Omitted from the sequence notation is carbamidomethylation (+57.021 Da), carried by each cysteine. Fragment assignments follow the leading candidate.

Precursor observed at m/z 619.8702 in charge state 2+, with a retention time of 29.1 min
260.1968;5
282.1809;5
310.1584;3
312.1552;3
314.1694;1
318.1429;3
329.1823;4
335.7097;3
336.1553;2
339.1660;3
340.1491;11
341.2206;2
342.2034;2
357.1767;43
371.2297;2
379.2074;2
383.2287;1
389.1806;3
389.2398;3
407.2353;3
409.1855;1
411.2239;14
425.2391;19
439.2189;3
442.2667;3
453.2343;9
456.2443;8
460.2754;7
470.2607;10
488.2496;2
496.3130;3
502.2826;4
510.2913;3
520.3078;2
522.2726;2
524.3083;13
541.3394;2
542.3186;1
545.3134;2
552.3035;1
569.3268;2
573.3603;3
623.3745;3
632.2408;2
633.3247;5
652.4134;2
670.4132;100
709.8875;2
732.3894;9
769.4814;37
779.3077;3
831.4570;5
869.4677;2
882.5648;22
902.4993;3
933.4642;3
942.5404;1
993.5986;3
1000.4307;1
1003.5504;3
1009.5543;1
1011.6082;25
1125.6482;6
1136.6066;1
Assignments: 260.20 (y2); 389.24 (y3); 460.28 (y4); 573.36 (y5); 670.41 (y6); 335.71 (y6^2+); 769.48 (y7); 882.56 (y8); 1011.61 (y9); 1125.65 (y10); 357.18 (b3); 470.26 (b4); 569.33 (b5); 371.23 (y3-18); 442.27 (y4-18); 993.60 (y9-18); 339.17 (b3-18); 340.15 (b3-17); 453.23 (b4-17); 552.30 (b5-17); 329.18 (a3); 282.18 (internal PLA); 314.17 (internal LAE); 342.20 (internal ELV); 411.22 (internal PLAE); 456.24 (internal NELV); 524.31 (internal PLAEL)
Best hit: LNELVPLAELK, 0.99
Modified residues: none
Monoisotopic mass: 1237.7282 Da
Precursor mass error: -1.9 ppm
Intensity explained: 75%
Backbone bonds with an ion: 9 of 10
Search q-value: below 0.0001
Stretches of unproven order: L10-K11
Probably co-isolated: SFTAVVMPMRV (2+, m/z 619.33): 336.16 (b3); 502.28 (y4); 633.32 (y5); 732.39 (y6); 831.46 (y7); 902.50 (y8)

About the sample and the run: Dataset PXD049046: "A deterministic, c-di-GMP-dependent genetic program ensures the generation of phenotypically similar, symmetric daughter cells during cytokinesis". Biological source: Myxococcus xanthus. Recorded for this sample: material: cells; treatment: biotin 100 µM and cephalexin 35 µg/ml; time: 4 h; medium: 1% CTT liquid medium; extract: streptavidin enrichment of biotinylated proteins, on-bead tryptic digest. Proteins were cut into peptides with trypsin. Instrument = Orbitrap Exploris 480; fragmentation = HCD.